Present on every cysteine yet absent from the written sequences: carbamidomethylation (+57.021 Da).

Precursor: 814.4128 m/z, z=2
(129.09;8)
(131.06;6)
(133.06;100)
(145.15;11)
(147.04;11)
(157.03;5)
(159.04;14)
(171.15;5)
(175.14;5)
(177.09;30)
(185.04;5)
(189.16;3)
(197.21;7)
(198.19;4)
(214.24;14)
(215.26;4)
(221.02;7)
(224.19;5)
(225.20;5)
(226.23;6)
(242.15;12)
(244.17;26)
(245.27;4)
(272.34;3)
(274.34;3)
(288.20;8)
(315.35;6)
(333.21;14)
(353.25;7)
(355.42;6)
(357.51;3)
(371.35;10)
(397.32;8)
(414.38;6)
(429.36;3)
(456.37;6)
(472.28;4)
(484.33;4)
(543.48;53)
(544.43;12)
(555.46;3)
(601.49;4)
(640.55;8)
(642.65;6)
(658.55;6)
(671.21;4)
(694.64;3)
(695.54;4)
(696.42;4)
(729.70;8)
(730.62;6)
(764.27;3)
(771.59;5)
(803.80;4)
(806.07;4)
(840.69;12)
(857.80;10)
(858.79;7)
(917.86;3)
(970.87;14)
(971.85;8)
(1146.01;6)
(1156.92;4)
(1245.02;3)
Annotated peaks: y4 543.48, y8 970.87, imm(W) 159.04, y2 333.21, y7-NH3 840.69, y4 iso1 544.43, y1 147.04, a2 145.15, y7 857.80, b3 288.20, b6-H2O 640.55, y6 729.70, y8 iso1 971.85, b6 658.55, y5 642.65, y2-H2O 315.35, b7 771.59, y9 1156.92, y11 2+ 671.21, b5 472.28
Peptide: DGDPSWIQSVPIWK
Confidence: very high, 99%
Alternative assignments: none found
Modifications: none
Elemental formula: C76H110N18O22
Theoretical neutral mass: 1626.8042 Da
Error: +4.2 ppm
Matched intensity: 36%
Cleavages seen: 9 of 13
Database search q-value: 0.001
Source protein: Sulfotransferase (SULT2B1, A0A8D1CWK4)
Location: 97-110
Species: Sus scrofa
Residues whose order the peaks leave open: D1-D3, P4-S5, P11-I12

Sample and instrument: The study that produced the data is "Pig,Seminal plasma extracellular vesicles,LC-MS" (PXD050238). Species of origin: Sus scrofa domesticus. Experimental condition: strain: Yorkshire; material: seminal plasma extracellular vesicles; extract: ultracentrifugation-isolated vesicles, urea lysis, FASP trypsin digest. Protease used: trypsin. Mass spectrometer Orbitrap Fusion, fragmentation HCD. MS2 resolution: low (0.5 m/z tolerance).